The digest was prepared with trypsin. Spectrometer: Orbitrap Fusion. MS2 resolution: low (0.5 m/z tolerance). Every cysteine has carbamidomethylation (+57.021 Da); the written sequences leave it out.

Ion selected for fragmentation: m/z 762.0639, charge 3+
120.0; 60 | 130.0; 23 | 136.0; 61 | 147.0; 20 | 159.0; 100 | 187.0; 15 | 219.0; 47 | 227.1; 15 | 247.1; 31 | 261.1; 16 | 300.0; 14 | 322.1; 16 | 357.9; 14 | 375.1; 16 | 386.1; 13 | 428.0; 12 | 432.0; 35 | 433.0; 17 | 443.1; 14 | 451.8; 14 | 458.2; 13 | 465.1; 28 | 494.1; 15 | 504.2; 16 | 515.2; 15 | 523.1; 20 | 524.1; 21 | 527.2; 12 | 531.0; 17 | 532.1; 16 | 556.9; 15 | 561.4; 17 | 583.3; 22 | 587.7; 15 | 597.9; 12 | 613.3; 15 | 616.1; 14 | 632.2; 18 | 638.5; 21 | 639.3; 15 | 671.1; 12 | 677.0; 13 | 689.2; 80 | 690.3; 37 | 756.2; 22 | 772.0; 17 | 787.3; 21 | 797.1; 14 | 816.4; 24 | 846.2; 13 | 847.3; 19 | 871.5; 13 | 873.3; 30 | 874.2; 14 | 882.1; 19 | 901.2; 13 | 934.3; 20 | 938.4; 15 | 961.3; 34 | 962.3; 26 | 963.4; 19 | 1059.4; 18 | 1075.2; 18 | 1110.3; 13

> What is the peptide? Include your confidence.
FVEALNLFQYWLAGSLGNNK, very strong

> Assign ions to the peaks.
| m/z | ion |
|---|---|
| 159.0 | imm(W) |
| 689.2 | y7 |
| 136.0 | imm(Y) |
| 120.0 | imm(F) |
| 219.0 | a2 |
| 690.3 | y7 isotope |
| 432.0 | y4 |
| 247.1 | b2 |
| 873.3 | y9 |
| 130.0 | y1-NH3 |
| 756.2 | p-H2O+++ |
| 787.3 | b7 |
| 147.0 | y1 |
| 934.3 | b8 |
| 1059.4 | y10 |
| 632.2 | y6 |
| 375.1 | y3 |
| 261.1 | y2 |
| 613.3 | b10++ |
| 874.2 | y9 isotope |
| 527.2 | y5-H2O |

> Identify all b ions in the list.
b2, b7, b8 and b10.

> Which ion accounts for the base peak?
The signal at m/z 159.0 corresponds to imm(W), namely the immonium ion of tryptophan.

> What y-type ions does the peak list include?
y1, y2, y3, y4, y6, y7, y9 and y10.

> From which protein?
DNA polymerase delta subunit 2 (PolD2, Q9W088, Drosophila melanogaster), residues 189 to 208.